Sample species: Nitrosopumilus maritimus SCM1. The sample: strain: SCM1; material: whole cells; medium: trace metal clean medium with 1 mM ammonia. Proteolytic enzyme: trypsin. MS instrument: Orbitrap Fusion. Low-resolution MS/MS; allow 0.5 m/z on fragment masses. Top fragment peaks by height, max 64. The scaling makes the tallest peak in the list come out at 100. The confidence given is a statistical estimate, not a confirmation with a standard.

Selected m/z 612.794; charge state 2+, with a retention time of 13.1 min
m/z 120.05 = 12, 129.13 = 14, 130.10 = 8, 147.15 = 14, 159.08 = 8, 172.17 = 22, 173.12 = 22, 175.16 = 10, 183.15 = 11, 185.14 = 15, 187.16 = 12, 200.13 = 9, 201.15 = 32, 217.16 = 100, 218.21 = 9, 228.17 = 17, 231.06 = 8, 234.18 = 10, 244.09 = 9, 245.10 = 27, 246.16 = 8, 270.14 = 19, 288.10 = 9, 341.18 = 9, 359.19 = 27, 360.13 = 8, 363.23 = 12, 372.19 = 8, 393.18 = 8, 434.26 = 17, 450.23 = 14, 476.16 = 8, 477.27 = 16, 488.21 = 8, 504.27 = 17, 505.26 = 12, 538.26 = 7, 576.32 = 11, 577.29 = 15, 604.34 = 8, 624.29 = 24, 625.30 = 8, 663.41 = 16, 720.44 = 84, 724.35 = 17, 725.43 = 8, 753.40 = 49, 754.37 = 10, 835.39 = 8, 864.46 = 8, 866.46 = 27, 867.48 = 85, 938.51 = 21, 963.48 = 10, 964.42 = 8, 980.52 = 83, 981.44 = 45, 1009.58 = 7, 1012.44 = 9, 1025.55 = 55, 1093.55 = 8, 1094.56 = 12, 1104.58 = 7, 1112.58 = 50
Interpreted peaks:
147.15	y1
363.23	y3
450.23	y4
624.29	y6
753.40	y7
866.46	y8
980.52	y9
1093.55	y10
245.10	b2
359.19	b3
129.13	y1-H2O
963.48	y9-NH3
538.26	y10-H2O^2
341.18	b3-H2O
217.16	a2
360.13	b3 iso1
625.30	y6 iso1
754.37	y7 iso1
964.42	y9-NH3 iso1
981.44	y9 iso1
Peptide call: MINLESSSSEK
Match confidence: 99%
Modified residues: none; Elemental formula: C49H85N13O21S; Monoisotopic mass: 1223.5704 Da; Share of listed intensity explained: 40%; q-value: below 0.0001; Species: Nitrosopumilus maritimus; Order not fixed by the main ion series: S9-E10